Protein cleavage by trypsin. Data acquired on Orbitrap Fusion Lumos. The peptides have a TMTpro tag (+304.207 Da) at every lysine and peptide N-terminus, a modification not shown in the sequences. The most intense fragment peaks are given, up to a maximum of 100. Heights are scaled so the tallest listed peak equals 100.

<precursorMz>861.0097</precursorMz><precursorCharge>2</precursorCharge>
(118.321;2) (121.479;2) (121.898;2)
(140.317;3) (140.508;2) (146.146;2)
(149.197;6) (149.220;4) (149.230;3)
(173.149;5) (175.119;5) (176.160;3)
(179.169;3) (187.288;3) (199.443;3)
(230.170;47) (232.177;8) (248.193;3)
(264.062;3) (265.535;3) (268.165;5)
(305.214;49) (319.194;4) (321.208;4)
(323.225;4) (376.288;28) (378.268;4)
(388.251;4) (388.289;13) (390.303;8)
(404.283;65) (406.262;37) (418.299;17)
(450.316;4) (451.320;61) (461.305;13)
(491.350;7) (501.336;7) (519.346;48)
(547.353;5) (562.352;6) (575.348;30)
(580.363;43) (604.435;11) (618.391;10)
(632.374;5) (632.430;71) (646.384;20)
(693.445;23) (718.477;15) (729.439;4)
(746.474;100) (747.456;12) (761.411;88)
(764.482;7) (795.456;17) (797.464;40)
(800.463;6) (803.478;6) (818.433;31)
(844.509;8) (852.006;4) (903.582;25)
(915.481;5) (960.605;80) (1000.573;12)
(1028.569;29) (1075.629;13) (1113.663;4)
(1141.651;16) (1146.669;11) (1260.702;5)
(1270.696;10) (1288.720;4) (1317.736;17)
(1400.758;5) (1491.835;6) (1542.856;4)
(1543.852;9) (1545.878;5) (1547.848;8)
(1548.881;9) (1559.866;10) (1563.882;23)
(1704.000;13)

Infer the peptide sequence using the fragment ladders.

For precursor m/z 861.0097 and charge 2+: neutral mass 1720.005 Da.

y ladder from the C-terminus, baseline water + proton = 19.018:
y1 451.320: +432.302 = K(+304.21)
y2 580.363: +129.043 = E
y3 693.445: +113.082 = L/I
y5 903.582: +210.137 = a gap that could be L/I + P
y6 960.605: +57.023 = G
y7 1075.629: +115.024 = D
y8 1146.669: +71.040 = A
y9 1260.702: +114.033 = N
y10 1317.736: +57.034 = G
Intact peptide (MH+) less the final y ion: 403.28 = V with the terminal +304.21

b series from the N-terminal end, starting value H+ (1.007):
b1 404.283: +403.276 = V with the terminal +304.21
b2 461.305: +57.022 = G
b3 575.348: +114.043 = N
b4 646.384: +71.036 = A
b5 761.411: +115.027 = D
b6 818.433: +57.022 = G
b7 915.481: +97.048 = P
b8 1028.569: +113.088 = L/I
b9 1141.651: +113.082 = L/I
b10 1270.696: +129.045 = E
What is left from the last b ion to MH+ less water: 432.31 = K(+304.21)

VGNADGPLIEK matches; calculated mass 1720.002 Da. Caveat: nothing in these steps tells L from I.

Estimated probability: 0.99
Marked peaks: y1+ +K 451.32, y2+ +E 580.36, y3+ +I 693.45, y5+ +PL 903.58, y6+ +G 960.61, y7+ +D 1075.63, y8+ +A 1146.67, y9+ +N 1260.70, y10+ +G 1317.74, b1+ +V 404.28, b2+ +G 461.31, b3+ +N 575.35, b4+ +A 646.38, b5+ +D 761.41, b6+ +G 818.43, b7+ +P 915.48, b8+ +L 1028.57, b9+ +I 1141.65, b10+ +E 1270.70, y2-H2O+ 562.35, a1+ 376.29, a3+ 547.35, a4+ 618.39, a8+ 1000.57, a9+ 1113.66, parent-H2O++ 852.01, int GPL 268.17, tag ion 305.21